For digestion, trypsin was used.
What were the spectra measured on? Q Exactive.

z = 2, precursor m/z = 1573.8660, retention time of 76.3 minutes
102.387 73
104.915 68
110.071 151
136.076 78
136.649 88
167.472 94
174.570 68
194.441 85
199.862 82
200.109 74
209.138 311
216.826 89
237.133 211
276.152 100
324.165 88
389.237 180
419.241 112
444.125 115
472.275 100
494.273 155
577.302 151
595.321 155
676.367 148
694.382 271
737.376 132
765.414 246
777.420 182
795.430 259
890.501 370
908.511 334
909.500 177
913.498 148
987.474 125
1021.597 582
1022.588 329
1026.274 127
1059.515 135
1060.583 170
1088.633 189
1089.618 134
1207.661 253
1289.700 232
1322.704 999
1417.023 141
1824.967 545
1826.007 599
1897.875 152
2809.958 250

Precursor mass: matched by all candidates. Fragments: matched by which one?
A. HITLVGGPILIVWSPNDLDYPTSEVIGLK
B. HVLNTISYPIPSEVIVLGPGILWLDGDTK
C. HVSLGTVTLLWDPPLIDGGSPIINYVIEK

Pick C, HVSLGTVTLLWDPPLIDGGSPIINYVIEK.

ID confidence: 0.99
Peak identities:
mz,ion
1322.704,b12
1021.597,b10
1824.967,y17
890.501,b9-H2O
908.511,b9
209.138,a2
694.382,b7
795.430,b8
1207.661,b11
765.414,y6
1289.700,y12
237.133,b2
1088.633,y9
777.420,b8-H2O
389.237,y3
595.321,b6
494.273,b5
110.071,immonium H
577.302,b6-H2O
676.367,b7-H2O
419.241,b4-H2O
276.152,y2
324.165,b3
136.076,immonium Y